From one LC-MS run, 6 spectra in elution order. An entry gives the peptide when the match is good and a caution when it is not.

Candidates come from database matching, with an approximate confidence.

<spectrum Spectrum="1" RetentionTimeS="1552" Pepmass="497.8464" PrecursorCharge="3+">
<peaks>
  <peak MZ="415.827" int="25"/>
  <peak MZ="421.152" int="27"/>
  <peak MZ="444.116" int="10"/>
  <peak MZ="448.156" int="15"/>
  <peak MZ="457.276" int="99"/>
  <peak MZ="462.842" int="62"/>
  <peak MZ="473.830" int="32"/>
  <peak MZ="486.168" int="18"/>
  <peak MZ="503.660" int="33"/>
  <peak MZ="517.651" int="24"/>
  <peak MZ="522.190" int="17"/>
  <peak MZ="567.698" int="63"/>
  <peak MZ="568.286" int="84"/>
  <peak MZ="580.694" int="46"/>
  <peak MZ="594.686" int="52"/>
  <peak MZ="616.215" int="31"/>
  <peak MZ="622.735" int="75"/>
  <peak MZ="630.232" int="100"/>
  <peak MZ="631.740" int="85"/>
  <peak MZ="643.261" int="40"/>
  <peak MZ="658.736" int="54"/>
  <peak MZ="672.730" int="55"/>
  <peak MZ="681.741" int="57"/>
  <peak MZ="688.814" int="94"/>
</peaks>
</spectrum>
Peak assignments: none made
Peptide: unknown

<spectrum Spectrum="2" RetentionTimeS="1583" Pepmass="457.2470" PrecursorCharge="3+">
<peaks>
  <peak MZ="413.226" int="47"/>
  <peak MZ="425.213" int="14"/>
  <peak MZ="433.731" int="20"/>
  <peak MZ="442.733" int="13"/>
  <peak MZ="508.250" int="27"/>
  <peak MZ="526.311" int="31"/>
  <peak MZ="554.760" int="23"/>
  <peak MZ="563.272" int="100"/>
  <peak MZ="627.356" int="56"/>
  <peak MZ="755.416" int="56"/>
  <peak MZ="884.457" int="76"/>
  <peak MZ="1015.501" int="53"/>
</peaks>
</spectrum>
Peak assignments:
- 413.226: y(3)
- 526.311: y(4)
- 627.356: y(5)
- 755.416: y(6)
- 884.457: y(7)
- 442.733: y(7)++
- 1015.501: y(8)
- 508.250: y(8)++
- 433.731: y(7)-H2O++
- 563.272: y(9)-H2O++
Peptide: LLQMEQTLHTR
Confidence: secure, 99%
Other possibilities: none close

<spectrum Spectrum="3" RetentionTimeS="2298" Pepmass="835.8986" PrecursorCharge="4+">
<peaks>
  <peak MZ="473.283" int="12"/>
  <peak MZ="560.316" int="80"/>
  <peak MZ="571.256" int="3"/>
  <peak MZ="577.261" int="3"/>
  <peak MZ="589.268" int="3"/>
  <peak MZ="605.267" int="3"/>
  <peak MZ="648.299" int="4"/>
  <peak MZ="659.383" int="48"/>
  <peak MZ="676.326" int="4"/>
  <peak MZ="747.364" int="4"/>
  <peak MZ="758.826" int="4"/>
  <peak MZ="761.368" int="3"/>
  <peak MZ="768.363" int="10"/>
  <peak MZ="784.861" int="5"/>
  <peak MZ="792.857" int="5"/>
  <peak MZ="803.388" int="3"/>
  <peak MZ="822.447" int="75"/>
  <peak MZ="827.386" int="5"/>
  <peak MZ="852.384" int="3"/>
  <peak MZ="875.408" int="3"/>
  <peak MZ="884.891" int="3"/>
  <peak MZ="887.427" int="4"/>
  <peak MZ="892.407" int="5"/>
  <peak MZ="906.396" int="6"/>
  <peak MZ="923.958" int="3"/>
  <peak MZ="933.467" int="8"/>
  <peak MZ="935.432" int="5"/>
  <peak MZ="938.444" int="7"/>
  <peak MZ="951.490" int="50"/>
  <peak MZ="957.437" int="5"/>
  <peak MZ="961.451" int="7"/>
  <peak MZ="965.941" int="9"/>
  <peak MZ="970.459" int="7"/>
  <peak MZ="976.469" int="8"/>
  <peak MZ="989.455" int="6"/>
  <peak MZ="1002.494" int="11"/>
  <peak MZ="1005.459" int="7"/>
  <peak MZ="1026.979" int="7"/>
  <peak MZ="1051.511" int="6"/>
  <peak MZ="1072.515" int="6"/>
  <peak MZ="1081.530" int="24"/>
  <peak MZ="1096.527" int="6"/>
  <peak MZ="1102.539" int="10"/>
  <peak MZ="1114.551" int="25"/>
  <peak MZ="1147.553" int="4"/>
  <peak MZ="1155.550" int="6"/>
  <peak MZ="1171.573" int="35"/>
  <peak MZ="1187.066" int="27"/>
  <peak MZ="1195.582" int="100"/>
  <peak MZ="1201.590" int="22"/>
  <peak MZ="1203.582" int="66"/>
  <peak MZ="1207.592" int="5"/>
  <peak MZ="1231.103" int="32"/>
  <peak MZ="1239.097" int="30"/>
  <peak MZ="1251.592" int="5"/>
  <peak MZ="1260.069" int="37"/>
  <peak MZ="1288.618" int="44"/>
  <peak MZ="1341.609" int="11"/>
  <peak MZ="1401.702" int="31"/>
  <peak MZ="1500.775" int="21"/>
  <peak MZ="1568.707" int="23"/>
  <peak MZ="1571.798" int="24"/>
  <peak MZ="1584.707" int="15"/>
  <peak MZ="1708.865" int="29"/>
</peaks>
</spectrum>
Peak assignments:
- 473.283: y(4)
- 560.316: y(5)
- 659.383: y(6)
- 822.447: y(7)
- 951.490: y(8)
- 1114.551: y(9)
- 1201.590: y(10)
- 1288.618: y(11)
- 1401.702: y(12)
- 1500.775: y(13)
- 1571.798: y(14)
- 1708.865: y(15)
- 1002.494: y(18)++
- 1081.530: y(20)++
- 1203.582: y(22)++
- 1239.097: y(23)++
- 1051.511: y(29)+++
- 589.268: b(6)
- 935.432: b(9)
- 1026.979: b(20)++
- 1260.069: b(24)++
- 1341.609: b(25)++
- 571.256: b(6)-H2O
- 1568.707: b(16)-CH4SO
Peptide: GMVDSVFQAPM(ox)GTGTHHAVLSSYEYVSQGLR
Confidence: secure, 99%
Other possibilities: none close

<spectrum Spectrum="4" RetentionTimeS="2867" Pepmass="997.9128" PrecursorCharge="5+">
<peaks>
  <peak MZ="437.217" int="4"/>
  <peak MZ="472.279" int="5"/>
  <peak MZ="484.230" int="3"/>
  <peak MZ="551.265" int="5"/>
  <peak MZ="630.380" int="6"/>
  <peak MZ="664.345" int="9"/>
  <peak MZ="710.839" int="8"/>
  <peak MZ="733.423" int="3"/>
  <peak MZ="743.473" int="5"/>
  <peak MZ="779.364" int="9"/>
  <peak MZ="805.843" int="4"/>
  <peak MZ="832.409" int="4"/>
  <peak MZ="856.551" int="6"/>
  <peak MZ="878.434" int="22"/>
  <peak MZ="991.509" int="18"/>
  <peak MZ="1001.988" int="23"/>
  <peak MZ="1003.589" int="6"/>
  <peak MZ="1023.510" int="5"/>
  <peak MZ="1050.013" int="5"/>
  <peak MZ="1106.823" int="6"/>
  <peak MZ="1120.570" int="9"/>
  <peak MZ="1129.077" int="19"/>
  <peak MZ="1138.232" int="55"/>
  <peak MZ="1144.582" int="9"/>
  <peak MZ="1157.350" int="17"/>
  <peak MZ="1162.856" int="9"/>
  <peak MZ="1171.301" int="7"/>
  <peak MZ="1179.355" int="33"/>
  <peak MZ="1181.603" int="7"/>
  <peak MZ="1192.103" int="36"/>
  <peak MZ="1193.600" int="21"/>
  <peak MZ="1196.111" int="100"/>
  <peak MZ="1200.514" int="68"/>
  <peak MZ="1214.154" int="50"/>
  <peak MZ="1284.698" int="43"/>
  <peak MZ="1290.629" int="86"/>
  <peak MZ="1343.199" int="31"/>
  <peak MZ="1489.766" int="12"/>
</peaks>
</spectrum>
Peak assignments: none made
Peptide: unidentified

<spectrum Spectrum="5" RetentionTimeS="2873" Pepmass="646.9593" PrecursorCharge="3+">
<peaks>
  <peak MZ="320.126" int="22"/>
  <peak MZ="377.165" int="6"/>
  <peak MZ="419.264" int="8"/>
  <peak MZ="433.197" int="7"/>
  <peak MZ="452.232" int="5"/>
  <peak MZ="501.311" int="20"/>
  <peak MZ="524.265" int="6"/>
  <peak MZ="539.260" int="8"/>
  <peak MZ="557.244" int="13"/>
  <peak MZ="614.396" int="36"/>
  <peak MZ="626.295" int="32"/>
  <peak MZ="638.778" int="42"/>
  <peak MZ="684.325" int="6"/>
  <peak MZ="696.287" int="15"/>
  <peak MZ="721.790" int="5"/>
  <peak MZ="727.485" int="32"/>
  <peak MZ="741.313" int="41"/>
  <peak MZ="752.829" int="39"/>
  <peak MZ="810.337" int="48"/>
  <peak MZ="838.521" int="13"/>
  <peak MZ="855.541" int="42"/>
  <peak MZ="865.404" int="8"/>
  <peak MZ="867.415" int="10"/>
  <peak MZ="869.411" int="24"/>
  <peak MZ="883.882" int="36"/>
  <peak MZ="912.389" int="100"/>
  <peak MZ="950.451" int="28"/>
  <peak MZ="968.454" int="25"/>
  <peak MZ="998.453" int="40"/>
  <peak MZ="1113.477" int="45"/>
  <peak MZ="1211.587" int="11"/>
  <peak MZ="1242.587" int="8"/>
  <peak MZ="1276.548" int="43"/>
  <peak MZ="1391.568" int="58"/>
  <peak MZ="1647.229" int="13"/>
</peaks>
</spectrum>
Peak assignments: none made
Peptide: none found
Seems to contain ions of: IGFDLDYDEKDSSYNR, charge 3, m/z 646.29; its peaks: y(4) 539.260, y(6) 741.313, y(7) 869.411, y(8) 998.453, y(9) 1113.477, y(10) 1276.548, y(11) 1391.568

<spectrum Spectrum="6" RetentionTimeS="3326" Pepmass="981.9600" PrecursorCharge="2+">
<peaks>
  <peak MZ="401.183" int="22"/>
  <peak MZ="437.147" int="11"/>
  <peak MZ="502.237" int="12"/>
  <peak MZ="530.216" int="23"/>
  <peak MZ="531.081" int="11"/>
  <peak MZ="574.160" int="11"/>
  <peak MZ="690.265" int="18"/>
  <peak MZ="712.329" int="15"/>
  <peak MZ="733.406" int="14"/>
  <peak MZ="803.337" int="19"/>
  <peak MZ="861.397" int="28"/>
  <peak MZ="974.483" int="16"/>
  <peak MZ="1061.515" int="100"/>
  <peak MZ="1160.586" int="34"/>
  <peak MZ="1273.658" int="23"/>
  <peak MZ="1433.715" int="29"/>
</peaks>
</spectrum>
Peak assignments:
- 861.397: y(7)
- 974.483: y(8)
- 1061.515: y(9)
- 1160.586: y(10)
- 1273.658: y(11)
- 1433.715: y(12)
- 401.183: b(4)
- 530.216: b(5)
- 690.265: b(6)
- 803.337: b(7)
- 437.147: int(FEC(cam))
- 502.237: int(EC(cam)LV)
Peptide: (pyro)-QAAFEC(cam)LVSIASTYYEK
Confidence: probable, 90%
Other possibilities: none close

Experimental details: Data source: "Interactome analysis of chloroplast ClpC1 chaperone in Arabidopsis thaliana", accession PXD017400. The origin of the sample is Arabidopsis thaliana. Experimental condition: material: rosette leaf, StrepTactin affinity eluate. Proteins were proteolysed with trypsin. Instrument = Q Exactive.